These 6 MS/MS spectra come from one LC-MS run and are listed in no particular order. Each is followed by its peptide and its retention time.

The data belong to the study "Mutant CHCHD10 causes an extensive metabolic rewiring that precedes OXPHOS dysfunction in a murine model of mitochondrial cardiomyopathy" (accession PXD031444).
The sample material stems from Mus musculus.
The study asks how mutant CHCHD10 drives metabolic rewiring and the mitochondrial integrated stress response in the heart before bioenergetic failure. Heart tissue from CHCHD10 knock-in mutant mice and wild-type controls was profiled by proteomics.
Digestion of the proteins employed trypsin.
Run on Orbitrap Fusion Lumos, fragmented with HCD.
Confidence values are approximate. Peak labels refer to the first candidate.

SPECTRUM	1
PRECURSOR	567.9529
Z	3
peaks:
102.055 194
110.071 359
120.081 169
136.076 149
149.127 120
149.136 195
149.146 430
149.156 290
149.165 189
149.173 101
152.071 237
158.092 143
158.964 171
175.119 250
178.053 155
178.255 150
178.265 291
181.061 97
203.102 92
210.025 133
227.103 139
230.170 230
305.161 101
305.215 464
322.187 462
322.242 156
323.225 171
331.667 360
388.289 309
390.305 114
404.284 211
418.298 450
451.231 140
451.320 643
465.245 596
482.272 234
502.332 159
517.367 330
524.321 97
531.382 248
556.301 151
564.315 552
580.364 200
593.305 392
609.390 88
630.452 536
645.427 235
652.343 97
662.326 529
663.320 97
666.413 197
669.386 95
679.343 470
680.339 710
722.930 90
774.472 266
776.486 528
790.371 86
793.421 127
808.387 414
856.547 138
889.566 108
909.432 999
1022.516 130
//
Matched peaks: {"y7": 909.432, "b3": 680.339, "b1": 465.245, "y4": 564.315, "b3-H2O": 662.326, "y5": 679.343, "intact tag": 305.215, "y2": 322.187, "y6": 808.387, "b2": 593.305, "y1": 175.119, "imm E": 102.055, "imm F": 120.081, "y1-NH3": 158.092, "y3": 451.231, "y8": 1022.516, "b4": 793.421, "y2-NH3": 305.161, "a3": 652.343, "y6-H2O": 790.371}
Match: [TMTpro]-C[Carbamidomethyl]QSLTEDLEFR (99%)
Eluted at 61.5 min

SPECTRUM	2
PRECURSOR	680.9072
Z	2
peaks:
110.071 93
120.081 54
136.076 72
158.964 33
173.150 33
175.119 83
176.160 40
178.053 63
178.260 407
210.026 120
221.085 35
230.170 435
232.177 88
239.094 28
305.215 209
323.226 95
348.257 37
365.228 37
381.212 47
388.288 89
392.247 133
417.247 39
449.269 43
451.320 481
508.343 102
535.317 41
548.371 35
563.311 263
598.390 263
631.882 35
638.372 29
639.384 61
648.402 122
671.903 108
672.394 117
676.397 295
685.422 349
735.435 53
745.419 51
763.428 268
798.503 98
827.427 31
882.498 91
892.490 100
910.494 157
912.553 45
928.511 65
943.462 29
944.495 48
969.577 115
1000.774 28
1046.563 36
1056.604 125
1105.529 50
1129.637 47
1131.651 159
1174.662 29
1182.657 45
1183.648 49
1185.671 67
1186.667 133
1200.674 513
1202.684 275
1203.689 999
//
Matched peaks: {"y1": 451.320, "y3": 685.422, "b4": 676.397, "b5": 763.428, "b3": 563.311, "y2": 598.390, "intact tag": 305.215, "b6": 910.494, "b1": 392.247, "a4": 648.402, "p-NH3++": 672.394, "y6": 969.577, "p-H2O++": 671.903, "b6-H2O": 892.490, "y4": 798.503, "a6": 882.498, "imm F": 120.081, "a5": 735.435, "b5-H2O": 745.419, "y5": 912.553, "b2": 449.269, "a3": 535.317}
Match: [TMTpro]-SGNLSFK[TMTpro] (99%)
Eluted at 45.7 min

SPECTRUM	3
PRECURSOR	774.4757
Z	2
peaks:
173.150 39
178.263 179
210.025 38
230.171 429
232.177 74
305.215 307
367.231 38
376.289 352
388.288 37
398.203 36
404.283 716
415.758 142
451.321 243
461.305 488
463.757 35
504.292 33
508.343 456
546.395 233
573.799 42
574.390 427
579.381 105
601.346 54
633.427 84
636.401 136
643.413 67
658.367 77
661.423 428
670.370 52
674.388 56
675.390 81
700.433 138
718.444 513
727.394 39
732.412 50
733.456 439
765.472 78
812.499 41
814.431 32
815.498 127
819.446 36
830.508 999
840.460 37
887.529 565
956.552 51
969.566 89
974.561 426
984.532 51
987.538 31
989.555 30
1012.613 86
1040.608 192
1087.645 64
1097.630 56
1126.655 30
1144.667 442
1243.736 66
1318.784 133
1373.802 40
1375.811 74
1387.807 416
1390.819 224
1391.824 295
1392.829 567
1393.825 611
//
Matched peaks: {"y6": 830.508, "b1": 404.283, "y7": 887.529, "b5": 718.444, "b2": 461.305, "y2": 508.343, "y10": 1144.667, "y5": 733.456, "b4": 661.423, "b3": 574.390, "y8": 974.561, "a1": 376.289, "intact tag": 305.215, "y1": 451.321, "a3": 546.395, "b9": 1040.608, "y6++": 415.758, "b5-H2O": 700.433, "y4": 636.401, "b6": 815.498, "y3": 579.381, "b8": 969.566, "a9": 1012.613, "a4": 633.427, "p-H2O++": 765.472, "b4-H2O": 643.413, "y9": 1087.645, "b10": 1097.630, "y8-H2O": 956.552, "y5++": 367.231, "y10-H2O": 1126.655}
Match: [TMTpro]-VGLSGPPGAGK[TMTpro] (99%)
Eluted at 43.5 min

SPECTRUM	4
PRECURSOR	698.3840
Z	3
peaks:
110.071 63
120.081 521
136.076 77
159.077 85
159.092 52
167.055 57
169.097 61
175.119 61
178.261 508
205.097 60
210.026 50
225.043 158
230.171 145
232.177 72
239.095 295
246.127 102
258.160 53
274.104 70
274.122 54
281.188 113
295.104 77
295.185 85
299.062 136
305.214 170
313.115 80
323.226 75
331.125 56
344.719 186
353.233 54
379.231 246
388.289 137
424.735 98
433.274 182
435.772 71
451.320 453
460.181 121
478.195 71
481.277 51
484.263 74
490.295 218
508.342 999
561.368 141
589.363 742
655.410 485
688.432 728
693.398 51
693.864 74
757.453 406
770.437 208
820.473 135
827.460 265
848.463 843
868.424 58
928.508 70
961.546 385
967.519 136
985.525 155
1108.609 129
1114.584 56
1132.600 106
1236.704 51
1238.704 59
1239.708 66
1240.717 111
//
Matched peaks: {"y2": 508.342, "b5": 848.463, "b3": 589.363, "b4": 688.432, "imm F": 120.081, "y3": 655.410, "y1": 451.320, "b6": 961.546, "y5": 827.460, "b2": 490.295, "y4": 770.437, "b1": 433.274, "intact tag": 305.214, "y7": 985.525, "a3": 561.368, "y7-H2O": 967.519, "a5": 820.473, "b7": 1108.609, "y8": 1132.600, "internal C[Carbamidomethyl]I-CO": 246.127, "internal GT": 159.077, "y7-H2O++": 484.263, "internal TGD": 274.104, "y6": 928.508, "internal FG": 205.097, "internal GTGD": 331.125, "y8-H2O": 1114.584, "internal C[Carbamidomethyl]I": 274.122}
Match: [TMTpro]-QGVVC[Carbamidomethyl]IFGTGDFGK[TMTpro] (99%)
Eluted at 82.2 min

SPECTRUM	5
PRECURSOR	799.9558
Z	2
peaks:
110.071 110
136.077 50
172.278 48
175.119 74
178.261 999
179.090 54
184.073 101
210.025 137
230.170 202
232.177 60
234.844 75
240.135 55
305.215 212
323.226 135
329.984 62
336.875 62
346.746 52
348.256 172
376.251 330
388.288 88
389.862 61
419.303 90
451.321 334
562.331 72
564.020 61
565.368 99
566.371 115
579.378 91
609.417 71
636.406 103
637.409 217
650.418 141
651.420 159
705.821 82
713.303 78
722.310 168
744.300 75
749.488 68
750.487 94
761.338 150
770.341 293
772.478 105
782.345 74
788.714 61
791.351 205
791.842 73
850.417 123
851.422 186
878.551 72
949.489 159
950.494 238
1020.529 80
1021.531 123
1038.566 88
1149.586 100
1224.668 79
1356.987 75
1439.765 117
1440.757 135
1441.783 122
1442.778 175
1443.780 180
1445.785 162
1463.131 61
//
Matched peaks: {"y1": 451.321, "b1": 376.251, "intact tag": 305.215, "a1": 348.256, "b5": 949.489, "y3": 650.418, "b4": 850.417, "y2": 579.378, "b6": 1020.529, "b2": 562.331, "y4": 749.488}
Match: [TMTpro]-AWC[Carbamidomethyl]QVAQK[TMTpro] (99%)
Eluted at 48.1 min

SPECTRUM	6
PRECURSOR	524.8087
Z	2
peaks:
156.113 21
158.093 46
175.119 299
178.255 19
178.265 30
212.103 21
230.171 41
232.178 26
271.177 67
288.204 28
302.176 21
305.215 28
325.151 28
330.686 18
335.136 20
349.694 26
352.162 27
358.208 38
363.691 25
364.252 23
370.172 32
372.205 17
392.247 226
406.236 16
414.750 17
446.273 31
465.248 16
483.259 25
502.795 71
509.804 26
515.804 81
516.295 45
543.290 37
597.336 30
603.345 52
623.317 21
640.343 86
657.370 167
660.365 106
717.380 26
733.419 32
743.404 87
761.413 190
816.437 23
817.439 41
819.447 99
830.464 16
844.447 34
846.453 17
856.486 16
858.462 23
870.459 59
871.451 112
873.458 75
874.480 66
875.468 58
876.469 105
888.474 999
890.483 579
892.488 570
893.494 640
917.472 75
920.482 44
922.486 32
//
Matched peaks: {"y1": 175.119, "b1": 392.247, "b5": 761.413, "y6": 657.370, "b4": 660.365, "b5-H2O": 743.404, "y6-NH3": 640.343, "p-H2O++": 515.804, "y2-NH3": 271.177, "b3": 603.345, "y1-NH3": 158.093, "p-NH3++": 516.295, "y5-NH3": 543.290, "internal PNGT": 370.172, "a5": 733.419, "y4": 446.273, "intact tag": 305.215, "y2": 288.204, "internal PNGTI": 483.259, "a1": 364.252, "b6-H2O": 856.486}
Match: [TMTpro]-SPNGTIR (99%)
Eluted at 14.2 min